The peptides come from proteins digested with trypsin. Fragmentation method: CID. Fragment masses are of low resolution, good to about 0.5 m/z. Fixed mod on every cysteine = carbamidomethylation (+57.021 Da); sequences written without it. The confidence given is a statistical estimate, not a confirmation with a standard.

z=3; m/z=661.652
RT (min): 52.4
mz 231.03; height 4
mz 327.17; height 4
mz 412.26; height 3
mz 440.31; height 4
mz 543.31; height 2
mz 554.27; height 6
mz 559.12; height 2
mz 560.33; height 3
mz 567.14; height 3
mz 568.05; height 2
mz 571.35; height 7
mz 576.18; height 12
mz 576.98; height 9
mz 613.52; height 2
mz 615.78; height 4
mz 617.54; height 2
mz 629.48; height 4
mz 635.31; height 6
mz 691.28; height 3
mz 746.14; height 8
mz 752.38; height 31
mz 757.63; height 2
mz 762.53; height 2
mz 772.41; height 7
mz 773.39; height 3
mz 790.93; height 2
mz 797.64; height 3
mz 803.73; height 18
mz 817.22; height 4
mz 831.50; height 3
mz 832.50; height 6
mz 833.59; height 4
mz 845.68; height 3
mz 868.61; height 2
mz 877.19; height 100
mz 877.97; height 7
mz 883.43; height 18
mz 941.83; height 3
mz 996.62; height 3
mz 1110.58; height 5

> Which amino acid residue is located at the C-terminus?
Lysine (K).

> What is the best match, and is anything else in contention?
TEFDFNIDTKPSEGPGTK
Match probability: 99%
Other contenders: none

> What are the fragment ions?
231.03 b(2)
571.35 y(6)-NH3
746.14 y(14)++
772.41 y(8)
773.39 y(8) 13C
803.73 y(15)++
877.19 y(16)++
883.43 y(9)-NH3

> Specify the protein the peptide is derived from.
Cyclin-dependent kinase-like 5 (Cdkl5, Q3UTQ8, Mus musculus), residues 415 to 432.